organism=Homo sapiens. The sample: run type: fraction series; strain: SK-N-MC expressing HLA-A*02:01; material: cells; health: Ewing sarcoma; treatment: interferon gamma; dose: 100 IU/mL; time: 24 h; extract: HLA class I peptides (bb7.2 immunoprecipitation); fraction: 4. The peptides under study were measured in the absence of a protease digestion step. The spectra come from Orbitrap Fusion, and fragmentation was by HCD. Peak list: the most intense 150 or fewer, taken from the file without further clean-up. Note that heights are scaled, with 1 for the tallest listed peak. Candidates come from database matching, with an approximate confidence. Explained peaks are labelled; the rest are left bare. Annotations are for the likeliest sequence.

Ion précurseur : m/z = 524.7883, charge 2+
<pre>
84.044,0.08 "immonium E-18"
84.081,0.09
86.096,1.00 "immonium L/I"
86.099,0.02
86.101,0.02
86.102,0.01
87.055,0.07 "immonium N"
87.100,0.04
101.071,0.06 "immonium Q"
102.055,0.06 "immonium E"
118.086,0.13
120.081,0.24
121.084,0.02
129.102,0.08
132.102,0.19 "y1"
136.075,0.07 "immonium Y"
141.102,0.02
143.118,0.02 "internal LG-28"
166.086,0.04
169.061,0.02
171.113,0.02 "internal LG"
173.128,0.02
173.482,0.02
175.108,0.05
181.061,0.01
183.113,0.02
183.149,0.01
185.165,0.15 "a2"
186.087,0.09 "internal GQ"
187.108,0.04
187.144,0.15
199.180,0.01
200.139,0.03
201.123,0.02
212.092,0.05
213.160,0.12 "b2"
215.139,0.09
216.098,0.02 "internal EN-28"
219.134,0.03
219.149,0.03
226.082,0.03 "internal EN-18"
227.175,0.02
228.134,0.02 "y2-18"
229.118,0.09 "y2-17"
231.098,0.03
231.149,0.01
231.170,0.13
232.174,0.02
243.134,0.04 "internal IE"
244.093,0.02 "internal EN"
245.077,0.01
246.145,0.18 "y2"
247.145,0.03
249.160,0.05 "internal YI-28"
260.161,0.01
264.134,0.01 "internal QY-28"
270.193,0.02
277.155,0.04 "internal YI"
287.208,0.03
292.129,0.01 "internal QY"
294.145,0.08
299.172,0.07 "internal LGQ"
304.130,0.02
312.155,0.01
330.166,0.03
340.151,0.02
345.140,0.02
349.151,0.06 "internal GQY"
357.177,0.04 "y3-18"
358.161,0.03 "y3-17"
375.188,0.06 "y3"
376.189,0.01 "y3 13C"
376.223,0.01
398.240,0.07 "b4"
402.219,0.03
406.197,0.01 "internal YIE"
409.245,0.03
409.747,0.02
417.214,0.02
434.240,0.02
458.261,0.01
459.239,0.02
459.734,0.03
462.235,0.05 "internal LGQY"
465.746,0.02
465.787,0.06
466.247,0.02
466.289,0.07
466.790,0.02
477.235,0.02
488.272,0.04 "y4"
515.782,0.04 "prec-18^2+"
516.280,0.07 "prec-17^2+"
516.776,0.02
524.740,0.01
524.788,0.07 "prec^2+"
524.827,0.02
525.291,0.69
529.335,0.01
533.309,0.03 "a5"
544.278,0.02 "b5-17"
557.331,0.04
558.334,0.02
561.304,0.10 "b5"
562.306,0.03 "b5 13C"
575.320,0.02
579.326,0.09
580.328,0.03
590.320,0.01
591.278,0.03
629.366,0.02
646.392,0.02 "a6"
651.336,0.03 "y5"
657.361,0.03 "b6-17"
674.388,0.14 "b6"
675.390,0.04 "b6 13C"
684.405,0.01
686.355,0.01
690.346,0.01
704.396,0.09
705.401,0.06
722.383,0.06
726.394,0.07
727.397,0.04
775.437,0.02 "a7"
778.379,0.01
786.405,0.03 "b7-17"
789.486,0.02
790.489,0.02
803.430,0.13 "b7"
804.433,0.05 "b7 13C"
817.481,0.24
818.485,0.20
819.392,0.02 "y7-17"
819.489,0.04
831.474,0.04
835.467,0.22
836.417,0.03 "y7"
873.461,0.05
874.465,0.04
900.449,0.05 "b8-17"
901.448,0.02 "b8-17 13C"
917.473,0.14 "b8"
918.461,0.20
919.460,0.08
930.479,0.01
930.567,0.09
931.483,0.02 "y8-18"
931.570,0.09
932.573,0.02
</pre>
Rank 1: VLGQYIENL
Match probability: 99%
Mods: none
Formula: C48H77N11O15
Monoisotopic mass: 1047.5601 Da
Precursor mass error: +1.9 ppm
Bonds covered: 6 of 8
Taxon: Homo sapiens
Another precursor seems to contribute: TLLERAFSL [z=2] - 215.139 -> b2 | 219.134 -> y2 | 684.405 -> b6 | 722.383 -> y6 | 831.474 -> b7 | 835.467 -> y7